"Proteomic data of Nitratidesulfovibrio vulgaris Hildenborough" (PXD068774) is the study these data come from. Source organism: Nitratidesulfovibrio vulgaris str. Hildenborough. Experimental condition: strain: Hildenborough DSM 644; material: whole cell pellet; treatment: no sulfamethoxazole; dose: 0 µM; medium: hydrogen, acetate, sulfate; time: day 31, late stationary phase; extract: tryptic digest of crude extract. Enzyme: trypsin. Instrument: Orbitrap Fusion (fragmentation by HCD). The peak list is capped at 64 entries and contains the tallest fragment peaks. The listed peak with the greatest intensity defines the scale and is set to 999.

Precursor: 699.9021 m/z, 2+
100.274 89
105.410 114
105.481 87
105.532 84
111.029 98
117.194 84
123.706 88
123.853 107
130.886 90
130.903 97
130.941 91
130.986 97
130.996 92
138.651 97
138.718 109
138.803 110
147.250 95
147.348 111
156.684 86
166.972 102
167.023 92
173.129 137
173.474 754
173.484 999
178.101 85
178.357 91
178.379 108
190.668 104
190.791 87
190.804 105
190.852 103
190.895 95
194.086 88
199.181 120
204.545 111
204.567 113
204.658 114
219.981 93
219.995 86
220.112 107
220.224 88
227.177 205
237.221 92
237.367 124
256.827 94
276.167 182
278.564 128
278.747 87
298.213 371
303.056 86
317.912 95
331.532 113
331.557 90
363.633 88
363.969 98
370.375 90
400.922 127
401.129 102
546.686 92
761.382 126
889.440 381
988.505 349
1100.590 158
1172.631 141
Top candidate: LLALVQDALADTR (near certain, 99%)
Molecular formula: C61H107N17O20
Monoisotopic mass: 1397.7878 Da
Cleavages seen: 6 of 12
Organism: Nitratidesulfovibrio vulgaris
Observed mass: 1397.790 Da
What each peak is: 276.167 y2, 761.382 y7, 889.440 y8, 988.505 y9, 1172.631 y11, 227.177 b2, 298.213 b3, 199.181 a2